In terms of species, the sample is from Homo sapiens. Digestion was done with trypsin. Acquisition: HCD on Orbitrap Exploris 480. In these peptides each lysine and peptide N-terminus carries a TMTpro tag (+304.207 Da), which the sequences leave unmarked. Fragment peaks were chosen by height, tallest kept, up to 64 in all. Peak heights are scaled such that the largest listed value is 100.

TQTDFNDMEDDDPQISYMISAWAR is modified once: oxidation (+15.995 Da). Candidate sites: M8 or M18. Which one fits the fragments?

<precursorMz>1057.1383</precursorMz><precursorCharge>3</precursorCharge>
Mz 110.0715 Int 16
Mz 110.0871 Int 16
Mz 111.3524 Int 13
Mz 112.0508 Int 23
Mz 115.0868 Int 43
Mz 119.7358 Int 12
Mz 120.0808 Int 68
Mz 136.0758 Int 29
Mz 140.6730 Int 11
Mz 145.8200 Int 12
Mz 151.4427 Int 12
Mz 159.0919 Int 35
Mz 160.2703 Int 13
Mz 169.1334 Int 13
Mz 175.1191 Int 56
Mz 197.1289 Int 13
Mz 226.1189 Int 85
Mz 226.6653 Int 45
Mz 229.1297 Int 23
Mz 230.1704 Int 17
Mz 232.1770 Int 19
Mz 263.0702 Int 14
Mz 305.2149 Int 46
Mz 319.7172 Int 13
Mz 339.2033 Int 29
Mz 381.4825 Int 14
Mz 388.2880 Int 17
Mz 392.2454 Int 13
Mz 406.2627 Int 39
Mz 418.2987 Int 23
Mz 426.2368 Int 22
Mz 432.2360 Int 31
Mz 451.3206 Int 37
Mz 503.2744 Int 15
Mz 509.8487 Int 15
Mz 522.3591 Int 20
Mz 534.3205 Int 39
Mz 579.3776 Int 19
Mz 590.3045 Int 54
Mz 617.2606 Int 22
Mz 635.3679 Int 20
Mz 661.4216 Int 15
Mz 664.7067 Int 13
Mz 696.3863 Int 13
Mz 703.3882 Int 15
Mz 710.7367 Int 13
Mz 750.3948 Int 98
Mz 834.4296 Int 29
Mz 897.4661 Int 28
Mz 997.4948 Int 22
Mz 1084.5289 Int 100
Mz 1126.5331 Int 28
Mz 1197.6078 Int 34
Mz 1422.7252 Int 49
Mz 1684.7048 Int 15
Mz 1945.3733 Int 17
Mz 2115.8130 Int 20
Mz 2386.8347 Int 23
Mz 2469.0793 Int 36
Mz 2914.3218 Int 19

The modification is on M8: TQTDFNDM[Oxidation]EDDDPQISYMISAWAR. Evidence: y(9) at 1084.5289, y(10) at 1197.6078 and y(12) at 1422.7252. Fits M8. Does not fit M18.

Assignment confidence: 99%
What each peak is: 175.12 (y(1)), 432.24 (y(3)), 503.27 (y(4)), 590.30 (y(5)), 703.39 (y(6)), 834.43 (y(7)), 997.49 (y(8)), 1084.53 (y(9)), 1197.61 (y(10)), 1422.73 (y(12)), 406.26 (b(1)), 534.32 (b(2)), 635.37 (b(3)), 750.39 (b(4)), 897.47 (b(5)), 1126.53 (b(7)), 229.13 (y(2)-NH3), 226.12 (int. PQ), 263.07 (int. DM[Oxidation]), 339.20 (int. PQI), 426.24 (int. PQIS), 120.08 (imm(F)), 136.08 (imm(Y)), 159.09 (imm(W)), 305.21 (tag ion)